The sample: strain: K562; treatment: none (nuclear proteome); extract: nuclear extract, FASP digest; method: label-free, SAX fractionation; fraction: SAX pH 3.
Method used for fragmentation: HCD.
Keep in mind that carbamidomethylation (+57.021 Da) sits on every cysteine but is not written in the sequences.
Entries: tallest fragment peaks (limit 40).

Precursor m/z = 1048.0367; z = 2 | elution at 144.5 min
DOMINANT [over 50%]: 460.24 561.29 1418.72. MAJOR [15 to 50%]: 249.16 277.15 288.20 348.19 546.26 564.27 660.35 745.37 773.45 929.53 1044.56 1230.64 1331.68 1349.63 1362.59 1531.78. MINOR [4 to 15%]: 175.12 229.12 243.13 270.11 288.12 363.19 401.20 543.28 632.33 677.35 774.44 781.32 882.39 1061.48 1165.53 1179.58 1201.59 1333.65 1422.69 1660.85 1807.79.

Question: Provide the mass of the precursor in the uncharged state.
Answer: A neutral mass of 2094.059 Da follows from (m/z − 1.00728) × 2.

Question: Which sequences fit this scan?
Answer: YLASEISTWDGVIVTPSEK
P(correct): 99%

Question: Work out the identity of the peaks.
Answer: y3 +SEK at 363.19, y4 +P at 460.24, y5 +T at 561.29, y6 +V at 660.35, y7 +I at 773.45, y9 +GV at 929.53, y10 +D at 1044.56, y11 +W at 1230.64, y12 +T at 1331.68, y13 +S at 1418.72, y14 +I at 1531.78, y15 +E at 1660.85, b2 +YL at 277.15, b3 +A at 348.19, b5 +SE at 564.27, b6 +I at 677.35, y5-H2O at 543.28, b5-H2O at 546.26, a2 at 249.16, int EI at 243.13, int ASE-H2O at 270.11, int ASE at 288.12, int LASE at 401.20